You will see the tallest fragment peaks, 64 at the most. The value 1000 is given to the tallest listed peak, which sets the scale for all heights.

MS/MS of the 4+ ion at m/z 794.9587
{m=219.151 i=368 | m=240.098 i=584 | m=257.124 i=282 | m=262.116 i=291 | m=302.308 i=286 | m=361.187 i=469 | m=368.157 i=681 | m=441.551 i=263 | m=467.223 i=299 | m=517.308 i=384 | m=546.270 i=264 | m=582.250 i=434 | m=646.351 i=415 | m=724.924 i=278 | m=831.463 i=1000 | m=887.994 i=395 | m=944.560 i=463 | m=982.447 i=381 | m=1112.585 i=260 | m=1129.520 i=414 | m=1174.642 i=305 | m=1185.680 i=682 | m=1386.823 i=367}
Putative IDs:
#1 QQQVDIPLRLLVPTQYVGAIIGKEGATIR [0.60]
Observed mass: 3175.806 Da
Fragment assignments:
240.098  b2-NH3
257.124  b2
368.157  b3-NH3
467.223  b4-NH3
517.308  y5
582.250  b5-NH3
646.351  y6
831.463  y8
944.560  y9
1174.642  b10-NH3
1185.680  y12
1386.823  b12-NH3

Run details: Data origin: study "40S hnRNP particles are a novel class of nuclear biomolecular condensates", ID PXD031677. Species: Homo sapiens. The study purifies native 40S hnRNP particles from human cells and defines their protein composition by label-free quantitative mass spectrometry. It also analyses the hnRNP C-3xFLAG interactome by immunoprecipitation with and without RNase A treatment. The protein sample was treated with trypsin for digestion.